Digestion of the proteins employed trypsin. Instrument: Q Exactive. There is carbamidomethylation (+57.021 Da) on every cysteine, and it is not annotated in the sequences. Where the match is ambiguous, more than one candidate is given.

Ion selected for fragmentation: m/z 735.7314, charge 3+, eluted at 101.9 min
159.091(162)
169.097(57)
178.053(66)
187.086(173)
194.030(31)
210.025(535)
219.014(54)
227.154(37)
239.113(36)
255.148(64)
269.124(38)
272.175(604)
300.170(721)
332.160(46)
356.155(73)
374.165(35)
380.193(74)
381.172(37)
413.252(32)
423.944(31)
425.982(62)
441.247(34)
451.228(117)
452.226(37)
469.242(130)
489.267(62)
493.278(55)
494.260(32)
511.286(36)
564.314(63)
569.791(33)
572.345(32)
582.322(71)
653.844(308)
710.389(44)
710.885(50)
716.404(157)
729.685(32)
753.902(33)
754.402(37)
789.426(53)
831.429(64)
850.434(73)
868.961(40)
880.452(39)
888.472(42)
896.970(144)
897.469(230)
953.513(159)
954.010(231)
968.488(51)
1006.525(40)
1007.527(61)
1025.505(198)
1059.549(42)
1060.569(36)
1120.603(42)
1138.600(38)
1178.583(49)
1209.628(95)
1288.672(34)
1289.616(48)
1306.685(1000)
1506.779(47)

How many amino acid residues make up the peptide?
22 residues long.

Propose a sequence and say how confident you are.
IWLGGTASIPALGHDARPSTGK
How sure: secure
Other contenders: none

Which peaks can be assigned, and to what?
159.091 Imm-W, 169.097 int(PA), 272.175 a2, 300.170 b2, 413.252 b3, 489.267 y5, 569.791 y11(2+), 653.844 y13(2+), 710.389 y14(2+), 710.885 y14(2+) iso1, 716.404 y7, 753.902 y15(2+), 754.402 y15(2+) iso1, 789.426 y16(2+), 831.429 y8, 850.434 b17-NH3(2+), 896.970 y19(2+), 897.469 y19(2+) iso1, 953.513 y20(2+), 954.010 y20(2+) iso1, 968.488 y9, 1025.505 y10, 1138.600 y11, 1209.628 y12, 1288.672 y13-H2O, 1306.685 y13, 1506.779 y15

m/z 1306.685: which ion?
The signal at m/z 1306.685 is annotated y13: the last 13 residues (PALGHDARPSTGK), charge 1+.